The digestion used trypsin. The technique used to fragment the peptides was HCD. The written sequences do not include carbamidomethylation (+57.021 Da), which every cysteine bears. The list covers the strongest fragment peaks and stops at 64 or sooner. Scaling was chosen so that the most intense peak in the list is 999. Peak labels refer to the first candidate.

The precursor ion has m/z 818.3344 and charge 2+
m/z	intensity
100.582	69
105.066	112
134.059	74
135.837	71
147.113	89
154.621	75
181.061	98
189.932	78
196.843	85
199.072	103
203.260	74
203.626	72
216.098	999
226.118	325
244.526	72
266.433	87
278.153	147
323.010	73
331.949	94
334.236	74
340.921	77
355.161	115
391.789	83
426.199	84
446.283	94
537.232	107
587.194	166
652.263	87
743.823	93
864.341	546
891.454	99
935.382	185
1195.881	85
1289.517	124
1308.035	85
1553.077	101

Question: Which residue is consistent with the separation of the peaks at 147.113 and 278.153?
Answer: Observed difference: 131.040. Matching residue: methionine (M). Residue mass: 131.040.

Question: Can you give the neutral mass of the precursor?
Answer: Computed: 1634.654 Da. Method: (m/z − 1.00728) × 2.

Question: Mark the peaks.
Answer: y1+ +K = 147.113; y2+ +M = 278.153; y5+ +SGD = 537.232; y6+ +D = 652.263; y8+ +PD = 864.341; y9+ +A = 935.382; y12+ +PQE = 1289.517; b2+ +SQ = 216.098; b2-NH3+ = 199.072; int(PQ) = 226.118; int(PQE) = 355.161; int(PQEA) = 426.199; int(PDDSGD) = 587.194

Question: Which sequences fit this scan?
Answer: SQMPQEAPDDSGDMK, 99%

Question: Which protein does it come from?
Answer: Ankycorbin (Rai14, Q9EP71), residues 617 to 631.

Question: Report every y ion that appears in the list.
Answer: y1, y2, y5, y6, y8, y9 and y12.

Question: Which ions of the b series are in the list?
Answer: b2.

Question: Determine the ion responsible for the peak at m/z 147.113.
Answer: m/z 147.113 is labelled y1+, which refers to the last residue (K), charge 1+.